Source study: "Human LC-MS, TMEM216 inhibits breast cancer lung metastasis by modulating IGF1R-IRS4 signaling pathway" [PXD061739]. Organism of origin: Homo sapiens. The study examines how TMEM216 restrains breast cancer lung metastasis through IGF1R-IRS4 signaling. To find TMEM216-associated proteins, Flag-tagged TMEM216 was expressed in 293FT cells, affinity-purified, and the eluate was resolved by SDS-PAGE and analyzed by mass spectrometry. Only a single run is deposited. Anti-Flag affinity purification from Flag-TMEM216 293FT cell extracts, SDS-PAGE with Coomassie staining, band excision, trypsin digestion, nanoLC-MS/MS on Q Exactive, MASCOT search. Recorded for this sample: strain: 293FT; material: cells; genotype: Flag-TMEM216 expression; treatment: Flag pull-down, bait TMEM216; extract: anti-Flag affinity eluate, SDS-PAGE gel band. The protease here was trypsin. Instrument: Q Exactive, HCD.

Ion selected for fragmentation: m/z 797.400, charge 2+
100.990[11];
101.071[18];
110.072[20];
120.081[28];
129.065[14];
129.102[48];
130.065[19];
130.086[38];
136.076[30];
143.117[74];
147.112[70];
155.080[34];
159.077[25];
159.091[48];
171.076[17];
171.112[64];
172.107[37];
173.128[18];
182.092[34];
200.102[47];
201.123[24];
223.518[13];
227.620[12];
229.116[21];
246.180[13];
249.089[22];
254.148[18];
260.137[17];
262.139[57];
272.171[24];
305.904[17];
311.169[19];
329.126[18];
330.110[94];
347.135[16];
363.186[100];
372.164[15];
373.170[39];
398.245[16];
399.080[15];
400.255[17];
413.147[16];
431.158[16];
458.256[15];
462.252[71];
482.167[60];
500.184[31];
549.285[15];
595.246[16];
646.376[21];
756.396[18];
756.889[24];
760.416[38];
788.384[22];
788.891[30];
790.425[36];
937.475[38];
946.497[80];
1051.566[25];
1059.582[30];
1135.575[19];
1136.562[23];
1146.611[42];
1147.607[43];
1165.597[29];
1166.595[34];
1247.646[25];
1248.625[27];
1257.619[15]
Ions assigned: {"147.11": "y1 +K", "262.14": "y2 +D", "363.19": "y3 +T", "462.25": "y4 +V", "646.38": "y6 +AL", "760.42": "y7 +N", "946.50": "y8 +W", "1059.58": "y9 +I", "1146.61": "y10 +S", "1247.65": "y11 +T", "200.10": "b2 +QA", "347.14": "b3 +M[Oxidation]", "129.10": "y1-H2O", "130.09": "y1-NH3", "182.09": "b2-H2O", "329.13": "b3-H2O", "330.11": "b3-NH3", "431.16": "b4-NH3", "101.07": "a1", "172.11": "a2", "788.38": "precursor-H2O++", "788.89": "precursor-NH3++", "173.13": "int. SI-CO", "201.12": "int. SI", "249.09": "int. M[Oxidation]T", "372.16": "int. WNA", "159.09": "W immonium", "1147.61": "y10 13C"}
Possible peptides:
1) QAM[Oxidation]TSIWNALVTDK (99%)
Mods: oxidation on M3
Formula: C69H112N18O23S
Calculated monoisotopic mass: 1592.7868 Da
Matched intensity: 52%
Bond coverage: 11 of 13
Protein: Proteasome adapter and scaffold protein ECM29 (ECPAS, Q5VYK3)
Residues: 1140-1153
Observed mass: 1592.785 Da
Order taken from the database: Q1-A2, A9-L10